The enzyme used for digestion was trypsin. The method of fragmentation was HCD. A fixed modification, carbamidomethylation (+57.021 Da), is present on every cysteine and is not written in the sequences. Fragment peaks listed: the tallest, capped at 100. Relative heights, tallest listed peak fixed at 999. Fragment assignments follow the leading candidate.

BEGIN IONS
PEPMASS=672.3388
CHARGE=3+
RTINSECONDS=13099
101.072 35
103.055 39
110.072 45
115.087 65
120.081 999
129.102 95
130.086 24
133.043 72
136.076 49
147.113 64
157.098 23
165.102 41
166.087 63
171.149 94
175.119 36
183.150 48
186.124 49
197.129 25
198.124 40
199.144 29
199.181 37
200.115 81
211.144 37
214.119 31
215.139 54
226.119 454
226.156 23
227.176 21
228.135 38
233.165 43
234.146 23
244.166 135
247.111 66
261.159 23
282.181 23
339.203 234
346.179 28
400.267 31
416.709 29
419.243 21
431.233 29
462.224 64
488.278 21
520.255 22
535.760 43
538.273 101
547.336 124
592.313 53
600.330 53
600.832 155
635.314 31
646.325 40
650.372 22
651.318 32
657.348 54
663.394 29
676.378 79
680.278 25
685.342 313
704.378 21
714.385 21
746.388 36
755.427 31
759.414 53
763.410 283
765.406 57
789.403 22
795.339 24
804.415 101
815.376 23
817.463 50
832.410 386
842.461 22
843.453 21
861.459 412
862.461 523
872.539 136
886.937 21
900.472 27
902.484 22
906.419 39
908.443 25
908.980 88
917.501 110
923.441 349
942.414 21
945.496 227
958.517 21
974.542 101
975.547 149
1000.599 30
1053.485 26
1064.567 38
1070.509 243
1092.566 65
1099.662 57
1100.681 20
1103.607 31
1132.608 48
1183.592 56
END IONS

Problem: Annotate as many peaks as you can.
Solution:
147.113 → y1
244.166 → y2
400.267 → y3
547.336 → y4
676.378 → y5
763.410 → y6
923.441 → y7
462.224 → y7++
1070.509 → y8
535.760 → y8++
1183.592 → y9
908.443 → y15++
200.115 → b1
538.273 → b5
685.342 → b6
832.410 → b7
416.709 → b7++
945.496 → b8
1092.566 → b9
129.102 → y1-H2O
130.086 → y1-NH3
226.156 → y2-H2O
746.388 → y6-NH3
906.419 → y7-NH3
1053.485 → y8-NH3
657.348 → a6
804.415 → a7
917.501 → a8
1064.567 → a9
233.165 → int FL-CO
261.159 → int FL
520.255 → int SEFR
120.081 → imm F
133.043 → imm C(cam)

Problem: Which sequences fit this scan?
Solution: [+43.0058]-RPPSGFFLFCSEFRPK (prob. 0.99)

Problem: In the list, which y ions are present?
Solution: y1, y2, y3, y4, y5, y6, y7, y8, y9 and y15.

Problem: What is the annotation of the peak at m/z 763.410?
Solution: m/z: 763.410 | Ion: y6 | Description: the last 6 residues (SEFRPK), charge 1+

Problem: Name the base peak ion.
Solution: m/z 120.081 is due to imm F, that is, the immonium ion of phenylalanine.

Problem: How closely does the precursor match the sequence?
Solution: The m/z should be 672.3367 in theory, so the error is +3.1 ppm.